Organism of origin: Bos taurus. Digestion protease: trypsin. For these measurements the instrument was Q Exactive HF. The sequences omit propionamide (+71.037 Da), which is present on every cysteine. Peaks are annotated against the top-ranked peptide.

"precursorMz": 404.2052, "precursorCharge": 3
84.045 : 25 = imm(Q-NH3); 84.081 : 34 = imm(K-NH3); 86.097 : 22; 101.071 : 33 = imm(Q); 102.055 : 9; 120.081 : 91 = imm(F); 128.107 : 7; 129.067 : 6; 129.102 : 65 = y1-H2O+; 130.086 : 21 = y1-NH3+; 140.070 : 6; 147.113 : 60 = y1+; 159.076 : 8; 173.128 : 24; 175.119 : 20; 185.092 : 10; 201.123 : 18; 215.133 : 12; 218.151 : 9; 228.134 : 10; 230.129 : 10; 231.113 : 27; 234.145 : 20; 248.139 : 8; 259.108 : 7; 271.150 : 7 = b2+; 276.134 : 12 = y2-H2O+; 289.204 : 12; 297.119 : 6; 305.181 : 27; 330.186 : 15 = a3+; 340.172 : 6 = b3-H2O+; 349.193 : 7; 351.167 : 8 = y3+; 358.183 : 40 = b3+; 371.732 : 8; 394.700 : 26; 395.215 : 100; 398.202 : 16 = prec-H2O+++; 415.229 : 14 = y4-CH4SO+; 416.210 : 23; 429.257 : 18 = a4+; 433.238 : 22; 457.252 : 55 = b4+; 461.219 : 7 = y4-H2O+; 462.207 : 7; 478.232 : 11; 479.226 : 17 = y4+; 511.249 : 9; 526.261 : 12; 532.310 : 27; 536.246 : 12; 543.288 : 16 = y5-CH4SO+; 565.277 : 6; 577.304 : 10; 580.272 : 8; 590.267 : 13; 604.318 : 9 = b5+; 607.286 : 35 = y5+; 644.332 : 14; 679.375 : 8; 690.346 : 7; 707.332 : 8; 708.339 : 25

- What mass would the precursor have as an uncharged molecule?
  It is 1209.594 Da, since (m/z − 1.00728) × 3 gives that value.

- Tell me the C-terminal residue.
  That is lysine (K).

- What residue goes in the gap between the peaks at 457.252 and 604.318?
  The distance between the peaks is 147.066, which fits the residue mass of phenylalanine (F), 147.068.

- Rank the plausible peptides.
  RNSVFQQGM(+15.99)K, probability 99%

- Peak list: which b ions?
  b2, b3, b4 and b5.

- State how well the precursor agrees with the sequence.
  Error +1.1 ppm vs. calculated m/z 404.2048.